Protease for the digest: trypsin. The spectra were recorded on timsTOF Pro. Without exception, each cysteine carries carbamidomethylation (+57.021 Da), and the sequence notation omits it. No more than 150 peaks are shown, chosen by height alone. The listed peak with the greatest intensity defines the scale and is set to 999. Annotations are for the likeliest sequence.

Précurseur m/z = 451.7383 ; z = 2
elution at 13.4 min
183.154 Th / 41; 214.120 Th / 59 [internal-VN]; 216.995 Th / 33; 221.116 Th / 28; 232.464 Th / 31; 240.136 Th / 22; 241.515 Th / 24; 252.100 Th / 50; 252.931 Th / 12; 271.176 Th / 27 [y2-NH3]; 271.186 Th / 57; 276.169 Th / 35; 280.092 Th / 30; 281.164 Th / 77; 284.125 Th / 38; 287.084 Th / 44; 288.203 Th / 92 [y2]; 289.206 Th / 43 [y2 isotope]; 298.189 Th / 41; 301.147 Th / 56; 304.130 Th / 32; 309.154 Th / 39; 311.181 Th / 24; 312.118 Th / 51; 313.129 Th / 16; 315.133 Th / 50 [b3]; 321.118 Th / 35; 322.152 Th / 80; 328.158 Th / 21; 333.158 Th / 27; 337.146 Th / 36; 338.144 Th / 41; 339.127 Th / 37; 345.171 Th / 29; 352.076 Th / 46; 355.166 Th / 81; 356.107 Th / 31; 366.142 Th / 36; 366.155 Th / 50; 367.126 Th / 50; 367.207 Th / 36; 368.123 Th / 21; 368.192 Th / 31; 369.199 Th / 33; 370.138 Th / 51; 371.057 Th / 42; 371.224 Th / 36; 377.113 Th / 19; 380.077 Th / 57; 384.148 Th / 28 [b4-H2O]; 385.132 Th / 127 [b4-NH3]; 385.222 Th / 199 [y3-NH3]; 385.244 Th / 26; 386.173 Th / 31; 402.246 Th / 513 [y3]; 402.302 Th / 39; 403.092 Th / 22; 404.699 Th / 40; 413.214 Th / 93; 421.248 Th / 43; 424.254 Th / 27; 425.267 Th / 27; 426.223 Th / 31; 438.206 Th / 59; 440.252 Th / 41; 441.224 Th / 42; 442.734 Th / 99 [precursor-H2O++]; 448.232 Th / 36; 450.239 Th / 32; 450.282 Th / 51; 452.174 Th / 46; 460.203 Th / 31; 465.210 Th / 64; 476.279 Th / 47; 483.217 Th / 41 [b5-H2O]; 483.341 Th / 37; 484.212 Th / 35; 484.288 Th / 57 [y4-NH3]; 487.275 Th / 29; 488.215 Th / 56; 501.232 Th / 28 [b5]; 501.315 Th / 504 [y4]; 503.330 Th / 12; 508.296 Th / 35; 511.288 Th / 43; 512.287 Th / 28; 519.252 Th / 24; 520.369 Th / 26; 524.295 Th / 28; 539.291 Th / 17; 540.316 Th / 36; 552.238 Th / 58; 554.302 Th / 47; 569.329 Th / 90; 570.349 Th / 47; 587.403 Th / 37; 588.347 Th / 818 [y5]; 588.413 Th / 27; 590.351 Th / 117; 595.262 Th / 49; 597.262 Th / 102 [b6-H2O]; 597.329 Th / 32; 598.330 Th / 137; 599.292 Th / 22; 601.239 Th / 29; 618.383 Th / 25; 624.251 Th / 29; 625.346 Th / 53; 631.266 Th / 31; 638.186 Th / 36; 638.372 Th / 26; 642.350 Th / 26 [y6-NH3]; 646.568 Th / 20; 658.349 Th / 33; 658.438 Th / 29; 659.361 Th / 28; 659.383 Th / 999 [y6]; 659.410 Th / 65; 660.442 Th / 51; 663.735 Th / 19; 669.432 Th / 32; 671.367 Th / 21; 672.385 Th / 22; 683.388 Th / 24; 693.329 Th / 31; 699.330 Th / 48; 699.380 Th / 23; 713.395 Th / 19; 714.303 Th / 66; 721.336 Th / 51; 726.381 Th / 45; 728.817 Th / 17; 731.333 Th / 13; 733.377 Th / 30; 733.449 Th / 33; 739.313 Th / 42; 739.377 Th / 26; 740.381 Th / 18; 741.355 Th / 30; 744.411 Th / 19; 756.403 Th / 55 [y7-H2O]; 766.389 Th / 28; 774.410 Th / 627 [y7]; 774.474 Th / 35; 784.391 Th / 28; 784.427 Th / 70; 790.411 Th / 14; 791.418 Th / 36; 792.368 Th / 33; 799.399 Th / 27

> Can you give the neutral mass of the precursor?
901.462 Da, which is the difference m/z − 1.00728 multiplied by 2.

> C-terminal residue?
Arginine [R].

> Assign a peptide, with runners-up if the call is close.
QDASVNLR
ID confidence: 0.99